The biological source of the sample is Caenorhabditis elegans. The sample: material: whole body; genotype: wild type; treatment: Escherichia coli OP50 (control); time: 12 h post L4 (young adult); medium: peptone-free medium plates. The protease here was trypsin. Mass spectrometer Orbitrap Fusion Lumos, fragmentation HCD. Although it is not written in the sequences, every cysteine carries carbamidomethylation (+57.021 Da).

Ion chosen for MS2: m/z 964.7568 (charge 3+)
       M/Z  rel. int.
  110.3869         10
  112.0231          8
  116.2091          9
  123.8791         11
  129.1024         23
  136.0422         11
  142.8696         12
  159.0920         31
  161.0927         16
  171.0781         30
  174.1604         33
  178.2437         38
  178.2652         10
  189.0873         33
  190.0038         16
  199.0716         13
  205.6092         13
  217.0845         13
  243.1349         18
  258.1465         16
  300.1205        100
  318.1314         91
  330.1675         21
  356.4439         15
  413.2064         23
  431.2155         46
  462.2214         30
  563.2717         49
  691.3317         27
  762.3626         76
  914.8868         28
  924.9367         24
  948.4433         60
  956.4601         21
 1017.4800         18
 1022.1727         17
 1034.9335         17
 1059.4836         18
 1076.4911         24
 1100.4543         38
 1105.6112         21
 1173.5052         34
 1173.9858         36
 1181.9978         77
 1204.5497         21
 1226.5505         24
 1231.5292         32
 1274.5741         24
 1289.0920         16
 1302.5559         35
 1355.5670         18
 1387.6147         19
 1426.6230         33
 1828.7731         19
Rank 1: TSELVYNQESEWAEQQWAQTGEEK with a sodium ion in place of a proton (+21.982 Da) (unlocalised), fairly confident, 90%
Source protein: Vitellogenin-6 (vit-6, P18948); Protein positions: 311-334; Observed mass: 2891.249 Da
Peak assignments:
y(4): 462.2214
y(5): 563.2717
y(6): 691.3317
y(7): 762.3626
y(8): 948.4433
y(9): 1076.4911
y(10): 1204.5497
y(11): 1355.5670
y(12): 1426.6230
y(15): 1828.7731
y(15)²⁺: 914.8868
y(18)²⁺: 1100.4543
y(19)²⁺: 1181.9978
y(20)²⁺: 1231.5292
b(2): 189.0873
b(3): 318.1314
b(4): 431.2155
y(1)-H2O: 129.1024
y(2)-H2O: 258.1465
y(9)-NH3: 1059.4836
y(17)-NH3²⁺: 1034.9335
y(23)-NH3²⁺: 1387.6147
b(2)-H2O: 171.0781
b(3)-H2O: 300.1205
b(4)-H2O: 413.2064
a(2): 161.0927
int EL: 243.1349
int SEL: 330.1675
imm(W): 159.0920